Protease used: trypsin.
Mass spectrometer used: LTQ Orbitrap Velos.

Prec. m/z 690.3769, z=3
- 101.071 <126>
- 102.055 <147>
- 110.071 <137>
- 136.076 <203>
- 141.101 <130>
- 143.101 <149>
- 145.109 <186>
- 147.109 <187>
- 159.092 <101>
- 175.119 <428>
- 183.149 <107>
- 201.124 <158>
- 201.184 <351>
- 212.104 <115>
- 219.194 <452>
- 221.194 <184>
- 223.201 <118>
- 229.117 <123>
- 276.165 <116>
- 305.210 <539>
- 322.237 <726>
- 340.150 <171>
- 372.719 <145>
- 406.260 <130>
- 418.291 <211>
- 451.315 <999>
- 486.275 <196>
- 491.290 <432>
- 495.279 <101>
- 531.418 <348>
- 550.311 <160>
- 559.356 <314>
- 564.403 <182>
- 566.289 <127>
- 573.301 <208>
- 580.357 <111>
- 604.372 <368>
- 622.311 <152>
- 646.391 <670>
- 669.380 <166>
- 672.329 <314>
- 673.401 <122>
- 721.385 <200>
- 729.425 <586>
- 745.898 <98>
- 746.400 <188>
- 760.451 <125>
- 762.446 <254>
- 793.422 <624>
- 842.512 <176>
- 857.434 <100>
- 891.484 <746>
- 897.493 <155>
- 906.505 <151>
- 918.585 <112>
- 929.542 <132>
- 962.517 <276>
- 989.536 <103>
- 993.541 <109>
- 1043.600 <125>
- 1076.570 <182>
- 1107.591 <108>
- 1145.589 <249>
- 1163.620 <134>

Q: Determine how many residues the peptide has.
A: Peptide length = 16 residues.

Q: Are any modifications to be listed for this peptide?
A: Yes, this peptide has an iTRAQ 8-plex tag on the N-terminus and oxidation on M10.

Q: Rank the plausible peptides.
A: [iTRAQ8plex]-WISAEANSLM[Oxidation]SGLLTR, 99%

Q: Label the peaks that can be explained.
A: {"y1": 175.119, "y2": 276.165, "y5": 559.356, "y6": 646.391, "y7": 793.422, "y8": 906.505, "y9": 993.541, "y10": 1107.591, "b1": 491.290, "b2": 604.372, "b4": 762.446, "b5": 891.484, "b6": 962.517, "b7": 1076.570, "b8": 1163.620, "y7-CH4SO": 729.425, "y8-CH4SO": 842.512, "y9-CH4SO": 929.542, "b3-H2O": 673.401, "b8-H2O": 1145.589, "E immonium": 102.055, "W immonium": 159.092, "cleaved tag": 305.210}

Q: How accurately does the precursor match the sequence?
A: The m/z calculates to 690.3716, so the error is +7.7 ppm.

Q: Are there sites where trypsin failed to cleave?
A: No.

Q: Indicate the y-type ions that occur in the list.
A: y1, y2, y5, y6, y7, y8, y9 and y10.